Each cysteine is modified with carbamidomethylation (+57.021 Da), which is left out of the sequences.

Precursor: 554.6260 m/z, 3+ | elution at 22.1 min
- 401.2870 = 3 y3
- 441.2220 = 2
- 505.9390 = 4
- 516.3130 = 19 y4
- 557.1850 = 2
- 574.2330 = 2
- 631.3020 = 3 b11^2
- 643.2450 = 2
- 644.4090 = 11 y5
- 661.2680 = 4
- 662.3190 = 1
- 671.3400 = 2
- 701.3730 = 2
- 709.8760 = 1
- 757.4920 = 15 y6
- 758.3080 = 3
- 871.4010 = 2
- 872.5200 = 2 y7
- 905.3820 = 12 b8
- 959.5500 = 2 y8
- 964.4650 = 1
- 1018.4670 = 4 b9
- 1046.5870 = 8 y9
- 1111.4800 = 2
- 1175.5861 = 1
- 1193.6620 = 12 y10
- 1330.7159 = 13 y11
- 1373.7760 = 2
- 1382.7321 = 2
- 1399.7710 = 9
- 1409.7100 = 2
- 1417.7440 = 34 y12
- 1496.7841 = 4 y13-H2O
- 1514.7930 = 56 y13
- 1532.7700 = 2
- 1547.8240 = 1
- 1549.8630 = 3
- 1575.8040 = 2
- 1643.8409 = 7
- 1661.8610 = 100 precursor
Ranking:
- FPSHFSSDLKDLLR | 99%
Chemical formula: C76H116N20O22; Precursor mass error: -0.7 ppm; Explained intensity: 83%; Backbone bonds with an ion: 11 of 13; Residues the ladder does not order: L12-R14

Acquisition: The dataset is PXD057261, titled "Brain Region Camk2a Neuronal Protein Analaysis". The sample was taken from Mus musculus. Sample conditions: extract: BONCAT-labelled protein enrichment (DBCO beads). Protease used: trypsin. Instrument = timsTOF Pro.